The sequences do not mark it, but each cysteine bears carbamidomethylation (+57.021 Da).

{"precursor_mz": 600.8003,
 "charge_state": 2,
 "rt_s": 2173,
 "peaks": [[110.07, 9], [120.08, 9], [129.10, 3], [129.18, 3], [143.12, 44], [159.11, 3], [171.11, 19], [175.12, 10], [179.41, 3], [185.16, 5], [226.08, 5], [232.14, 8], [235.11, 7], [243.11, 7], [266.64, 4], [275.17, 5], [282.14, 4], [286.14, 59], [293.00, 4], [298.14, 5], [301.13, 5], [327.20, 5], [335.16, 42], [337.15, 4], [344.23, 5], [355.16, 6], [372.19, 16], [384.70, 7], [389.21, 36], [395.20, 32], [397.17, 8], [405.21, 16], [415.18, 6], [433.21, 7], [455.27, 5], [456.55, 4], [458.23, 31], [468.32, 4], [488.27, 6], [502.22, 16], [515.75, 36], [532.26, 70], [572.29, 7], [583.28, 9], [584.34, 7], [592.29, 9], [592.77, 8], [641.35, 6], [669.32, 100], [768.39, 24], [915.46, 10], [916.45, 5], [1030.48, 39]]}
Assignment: GIDFVHHYGR
Certainty: 99%
Mods: none
Molecular formula: C55H77N17O14
Monoisotopic mass: 1199.5836 Da
Share of listed intensity explained: 61%
Bond coverage: 9 of 9
Species: Homo sapiens
Order not fixed by the main ion series: none
Explained peaks: y1 = 175.12; y2 = 232.14; y3 = 395.20; y4 = 532.26; y5 2+ = 335.16; y6 = 768.39; y6 2+ = 384.70; y7 = 915.46; y7 2+ = 458.23; y8 = 1030.48; y8 2+ = 515.75; y9 2+ = 572.29; b2 = 171.11; b3 = 286.14; b4 = 433.21; a2 = 143.12; a4 = 405.21; prec-NH3 2+ = 592.29; int HY = 301.13; imm H = 110.07; imm F = 120.08

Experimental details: Origin (species): Homo sapiens. Fragmentation was carried out by HCD.